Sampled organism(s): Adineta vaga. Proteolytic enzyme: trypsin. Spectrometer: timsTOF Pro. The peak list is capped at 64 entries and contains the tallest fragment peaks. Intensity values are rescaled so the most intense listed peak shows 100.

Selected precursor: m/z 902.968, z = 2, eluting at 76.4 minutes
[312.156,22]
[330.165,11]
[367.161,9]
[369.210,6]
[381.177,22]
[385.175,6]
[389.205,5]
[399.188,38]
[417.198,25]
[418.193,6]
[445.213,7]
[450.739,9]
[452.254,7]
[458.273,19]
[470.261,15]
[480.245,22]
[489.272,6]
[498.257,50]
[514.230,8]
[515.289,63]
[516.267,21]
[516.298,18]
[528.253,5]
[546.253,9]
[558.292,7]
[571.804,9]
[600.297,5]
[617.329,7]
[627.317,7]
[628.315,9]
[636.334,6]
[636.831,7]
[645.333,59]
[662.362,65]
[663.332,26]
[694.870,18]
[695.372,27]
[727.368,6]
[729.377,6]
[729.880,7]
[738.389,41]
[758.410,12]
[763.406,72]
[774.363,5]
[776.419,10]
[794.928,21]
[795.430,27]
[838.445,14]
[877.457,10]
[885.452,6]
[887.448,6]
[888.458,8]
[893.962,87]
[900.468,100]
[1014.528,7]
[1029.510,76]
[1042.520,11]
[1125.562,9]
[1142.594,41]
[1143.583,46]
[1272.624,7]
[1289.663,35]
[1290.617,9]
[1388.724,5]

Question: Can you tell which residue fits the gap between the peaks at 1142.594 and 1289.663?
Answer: For a gap of 147.069, the match is phenylalanine (F), with residue mass 147.068.

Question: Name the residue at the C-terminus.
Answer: R (arginine).

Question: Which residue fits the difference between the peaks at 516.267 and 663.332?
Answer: The interval measures 147.065 and matches phenylalanine (F), residue mass 147.068.

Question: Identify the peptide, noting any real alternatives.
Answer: ESLSVFLEHTFGPSVR, 0.99

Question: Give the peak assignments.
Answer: 312.16 b(3)-H2O, 330.17 b(3), 389.21 a(4), 399.19 b(4)-H2O, 417.20 b(4), 450.74 y(8)^2, 458.27 y(4), 489.27 internal VFLE, 498.26 b(5)-H2O, 515.29 y(5), 516.27 b(5), 571.80 y(10)^2, 636.33 y(11)-H2O^2, 636.83 y(11)-H2O^2 isotope, 645.33 y(11)^2, 662.36 y(6), 663.33 b(6), 694.87 y(12)^2, 695.37 y(12)^2 isotope, 729.38 y(13)-H2O^2, 729.88 y(13)-H2O^2 isotope, 738.39 y(13)^2, 758.41 b(7)-H2O, 763.41 y(7), 776.42 b(7), 794.93 y(14)^2, 795.43 y(14)^2 isotope, 838.45 y(15)^2, 887.45 b(8)-H2O, 893.96 p-H2O^2, 900.47 y(8), 1014.53 a(9), 1029.51 y(9), 1042.52 b(9), 1125.56 b(10)-H2O, 1142.59 y(10), 1272.62 b(11)-H2O, 1289.66 y(11), 1388.72 y(12)

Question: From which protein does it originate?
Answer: Uncharacterized protein (XAT740_LOCUS53396, A0A816DUB4, Adineta ricciae), residues 416 to 431; it is shared, with other genes numbering 5.

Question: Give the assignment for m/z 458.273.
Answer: m/z 458.273 represents y(4), namely the last 4 residues (PSVR), charge 1+.